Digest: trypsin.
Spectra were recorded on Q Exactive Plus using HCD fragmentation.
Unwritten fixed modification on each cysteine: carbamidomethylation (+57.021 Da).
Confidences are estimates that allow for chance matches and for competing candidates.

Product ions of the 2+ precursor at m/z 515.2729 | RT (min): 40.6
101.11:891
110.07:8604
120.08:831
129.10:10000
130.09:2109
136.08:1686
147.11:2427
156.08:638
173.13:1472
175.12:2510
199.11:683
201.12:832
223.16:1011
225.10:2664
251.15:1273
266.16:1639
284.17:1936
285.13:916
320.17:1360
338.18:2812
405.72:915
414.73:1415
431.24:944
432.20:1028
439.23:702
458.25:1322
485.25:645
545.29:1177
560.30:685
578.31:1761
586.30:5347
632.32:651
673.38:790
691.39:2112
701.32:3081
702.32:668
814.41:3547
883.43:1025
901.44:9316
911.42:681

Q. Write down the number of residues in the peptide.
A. 8 residues long.

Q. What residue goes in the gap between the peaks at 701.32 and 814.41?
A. Here the gap is 113.09, a match for leucine or isoleucine (L/I) with its residue mass of 113.08.

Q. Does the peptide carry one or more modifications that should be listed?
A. No reportable modification.

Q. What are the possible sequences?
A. KSLDFYTR (almost certain)

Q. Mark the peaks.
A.
101.11  a1
120.08  F immonium
136.08  Y immonium
175.12  y1
199.11  b2-NH3
439.23  y3
586.30  y4
701.32  y5
814.41  y6
883.43  y7-H2O
901.44  y7
Probably co-isolated: ISHLFFHK/2 at m/z 514.79, with y1 147.11, b2 201.12, y2 284.17, b3 338.18, y3 431.24, y4 578.31, y5 691.39